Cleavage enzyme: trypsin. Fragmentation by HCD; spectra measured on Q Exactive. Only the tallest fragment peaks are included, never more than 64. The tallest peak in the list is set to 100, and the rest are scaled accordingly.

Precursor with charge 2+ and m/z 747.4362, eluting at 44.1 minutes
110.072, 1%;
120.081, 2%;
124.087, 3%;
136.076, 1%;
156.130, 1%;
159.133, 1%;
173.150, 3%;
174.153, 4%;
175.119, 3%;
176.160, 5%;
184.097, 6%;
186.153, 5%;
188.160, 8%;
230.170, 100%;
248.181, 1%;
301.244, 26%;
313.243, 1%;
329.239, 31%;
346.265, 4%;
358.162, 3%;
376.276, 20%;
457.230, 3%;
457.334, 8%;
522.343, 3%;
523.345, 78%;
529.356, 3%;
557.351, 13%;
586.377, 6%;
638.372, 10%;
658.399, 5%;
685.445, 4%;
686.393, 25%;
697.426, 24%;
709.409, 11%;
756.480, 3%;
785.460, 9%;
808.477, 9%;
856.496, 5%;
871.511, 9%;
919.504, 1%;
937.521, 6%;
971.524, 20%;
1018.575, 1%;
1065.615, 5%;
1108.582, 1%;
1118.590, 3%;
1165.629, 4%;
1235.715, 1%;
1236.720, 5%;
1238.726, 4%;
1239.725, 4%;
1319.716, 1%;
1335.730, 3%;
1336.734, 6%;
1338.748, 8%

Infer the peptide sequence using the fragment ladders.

The neutral mass is 1492.858 Da for the 2+ precursor at m/z 747.4362.

y ladder from the C-terminus, baseline water + proton = 19.018:
y1 376.276: +357.258 = K(+229.16)
y2 523.345: +147.069 = F
y3 638.372: +115.027 = D
y4 709.409: +71.037 = A
y5 808.477: +99.068 = V
y6 937.521: +129.044 = E
y? 1165.629: +228.108 = possibly D + L/I, or E + V, or M + P
End of the y ladder to MH+: 328.24 = V with the terminal +229.16

b ions in order from the N-terminus, measured from a proton (1.007):
b1 329.239: +328.232 = V with the terminal +229.16
b? 557.351: +228.112 = possibly D + L/I, or E + V, or M + P
b? 686.393: +129.042 = E
b? 785.460: +99.067 = V
b? 856.496: +71.036 = A
b? 971.524: +115.028 = D
b? 1118.590: +147.066 = F
The last b ion falls 357.26 short of MH+ minus water, which corresponds to K(+229.16)

Sequence with mass gaps: (tmt)-V<228.112>EVADFK(tmt).

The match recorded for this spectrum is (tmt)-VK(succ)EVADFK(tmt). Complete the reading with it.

228.112: K(succ), 228.111 by calculation
Total: 1492.854 Da calculated, 1492.858 Da from the precursor.

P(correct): 90%
Assignments:
376.28	y1
523.35	y2
638.37	y3
709.41	y4
808.48	y5
937.52	y6
1165.63	y7
329.24	b1
557.35	b2
686.39	b3
785.46	b4
856.50	b5
971.52	b6
1118.59	b7
919.50	y6-H2O
301.24	a1
529.36	a2
658.40	a3
358.16	internal K(succ)E
457.23	internal K(succ)EV
120.08	immonium F
230.17	tag ion